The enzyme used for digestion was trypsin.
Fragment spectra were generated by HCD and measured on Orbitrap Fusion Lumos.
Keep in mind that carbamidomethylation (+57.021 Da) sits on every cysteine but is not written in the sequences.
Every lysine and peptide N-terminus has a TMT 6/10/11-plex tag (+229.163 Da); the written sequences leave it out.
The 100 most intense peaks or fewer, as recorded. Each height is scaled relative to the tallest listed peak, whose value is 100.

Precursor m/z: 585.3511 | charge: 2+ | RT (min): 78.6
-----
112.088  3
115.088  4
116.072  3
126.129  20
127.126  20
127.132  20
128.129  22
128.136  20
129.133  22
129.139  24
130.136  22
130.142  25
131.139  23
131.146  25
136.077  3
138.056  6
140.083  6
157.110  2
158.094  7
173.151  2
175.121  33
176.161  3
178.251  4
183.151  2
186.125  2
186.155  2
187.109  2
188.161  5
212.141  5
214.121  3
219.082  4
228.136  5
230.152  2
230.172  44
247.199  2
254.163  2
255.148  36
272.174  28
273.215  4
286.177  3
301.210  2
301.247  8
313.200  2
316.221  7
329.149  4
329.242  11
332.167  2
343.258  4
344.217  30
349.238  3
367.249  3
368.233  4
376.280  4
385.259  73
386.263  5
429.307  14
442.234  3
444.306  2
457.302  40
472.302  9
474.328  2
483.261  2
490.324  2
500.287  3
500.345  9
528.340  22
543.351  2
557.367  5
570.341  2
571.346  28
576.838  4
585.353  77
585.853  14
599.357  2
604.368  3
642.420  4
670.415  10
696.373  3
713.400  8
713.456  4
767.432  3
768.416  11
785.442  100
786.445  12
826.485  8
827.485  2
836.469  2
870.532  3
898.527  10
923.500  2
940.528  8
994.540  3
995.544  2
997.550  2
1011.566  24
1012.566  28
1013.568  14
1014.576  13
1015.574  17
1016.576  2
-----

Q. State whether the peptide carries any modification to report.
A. None.

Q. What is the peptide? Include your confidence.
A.
- NINVDIPR: near certain

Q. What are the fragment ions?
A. 112.088 immonium R-NH3, 126.129 reporter, 127.126 reporter, 127.132 reporter, 128.129 reporter, 128.136 reporter, 129.133 reporter, 129.139 reporter, 130.136 reporter, 130.142 reporter, 131.139 reporter, 131.146 reporter, 157.110 y1-H2O, 158.094 y1-NH3, 175.121 y1, 186.125 int(NV-CO), 214.121 int(NV), 228.136 int(IN), 230.172 intact tag, 254.163 y2-H2O, 255.148 y2-NH3, 272.174 y2, 316.221 a1, 329.149 int(NVD), 344.217 b1, 367.249 y3-H2O, 368.233 y3-NH3, 385.259 y3, 386.263 y3 isotope, 429.307 a2, 442.234 int(INVD), 457.302 b2, 483.261 y4-NH3, 500.287 y4, 543.351 a3, 571.346 b3, 576.838 precursor-NH3 2+, 585.353 precursor 2+, 585.853 precursor 2+ isotope, 599.357 y5, 642.420 a4, 670.415 b4, 696.373 y6-NH3, 713.400 y6, 767.432 b5-H2O, 768.416 b5-NH3, 785.442 b5, 786.445 b5 isotope, 826.485 y7, 827.485 y7 isotope, 870.532 a6, 898.527 b6

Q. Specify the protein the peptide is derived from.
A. UvrABC system protein A (uvrA, B8FYX7), residues 18 to 25.